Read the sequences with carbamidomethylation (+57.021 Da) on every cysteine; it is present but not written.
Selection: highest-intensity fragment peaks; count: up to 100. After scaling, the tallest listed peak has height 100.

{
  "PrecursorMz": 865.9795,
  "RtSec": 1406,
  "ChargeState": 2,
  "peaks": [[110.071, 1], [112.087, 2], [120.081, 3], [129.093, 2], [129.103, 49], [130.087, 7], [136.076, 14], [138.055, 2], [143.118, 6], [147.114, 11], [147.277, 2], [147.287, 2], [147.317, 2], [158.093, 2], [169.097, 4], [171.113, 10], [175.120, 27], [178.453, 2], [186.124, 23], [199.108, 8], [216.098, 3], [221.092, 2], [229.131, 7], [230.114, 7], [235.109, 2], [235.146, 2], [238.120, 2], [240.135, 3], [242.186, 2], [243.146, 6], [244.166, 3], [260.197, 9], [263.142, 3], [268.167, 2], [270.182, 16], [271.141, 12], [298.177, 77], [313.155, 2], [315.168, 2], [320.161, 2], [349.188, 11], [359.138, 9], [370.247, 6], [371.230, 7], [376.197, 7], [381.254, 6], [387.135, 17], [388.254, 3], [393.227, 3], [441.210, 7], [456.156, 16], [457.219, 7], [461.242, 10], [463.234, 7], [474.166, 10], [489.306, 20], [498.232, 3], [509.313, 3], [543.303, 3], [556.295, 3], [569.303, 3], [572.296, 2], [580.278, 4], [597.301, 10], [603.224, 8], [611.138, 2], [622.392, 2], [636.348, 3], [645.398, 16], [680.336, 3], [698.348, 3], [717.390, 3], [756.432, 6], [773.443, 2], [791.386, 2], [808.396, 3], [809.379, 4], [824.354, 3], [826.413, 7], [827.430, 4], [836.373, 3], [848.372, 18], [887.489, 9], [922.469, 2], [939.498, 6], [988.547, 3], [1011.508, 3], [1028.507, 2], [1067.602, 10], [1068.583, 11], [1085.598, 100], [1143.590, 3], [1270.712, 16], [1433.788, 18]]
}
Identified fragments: 147.114 = y1 +K; 260.197 = y2 +L; 388.254 = y3 +Q; 489.306 = y4 +T; 645.398 = y6 +GV; 773.443 = y7 +Q; 887.489 = y8 +N; 988.547 = y9 +T; 1085.598 = y10 +P; 543.303 = y10^2; 1270.712 = y12 +GK; 1433.788 = y13 +Y; 717.390 = y13^2; 199.108 = b2 +[+27.9949]-GI; 298.177 = b3 +V; 461.242 = b4 +Y; 1143.590 = b11; 572.296 = b11^2; 129.103 = y1-H2O; 130.087 = y1-NH3; 242.186 = y2-H2O; 370.247 = y3-H2O; 371.230 = y3-NH3; 756.432 = y7-NH3; 1067.602 = y10-H2O; 1068.583 = y10-NH3; 827.430 = b8-NH3; 171.113 = a2; 270.182 = a3; 186.124 = int GK; 216.098 = int TN; 221.092 = int YG; 230.114 = int TQ; 235.146 = int VY-CO; 263.142 = int VY; 313.155 = int PTN; 320.161 = int VYG; 349.188 = int YGK; 441.210 = int PTNQ; 498.232 = int PTNQG; 597.301 = int PTNQGV; 136.076 = imm. Y
Hits:
1. [+27.9949]-GIVYGKPTNQGVTQLK (prob. 0.90)
Formula: C77H127N21O24 | Monoisotopic mass: 1729.9363 Da | Precursor error: +4.7 ppm | Share of listed intensity explained: 67% | Backbone bonds with an ion: 13 of 15 | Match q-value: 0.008 | Neutral mass: 1729.944 Da | Residues the ladder does not order: G1-I2, G5-K6

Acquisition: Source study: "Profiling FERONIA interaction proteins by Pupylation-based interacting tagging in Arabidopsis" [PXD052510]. Source species: Arabidopsis thaliana. The sample: strain: Col-0; extract: anti-FLAG immunoprecipitation of pupylated proteins. The digest was prepared with trypsin. Measured on Orbitrap Fusion Lumos (HCD).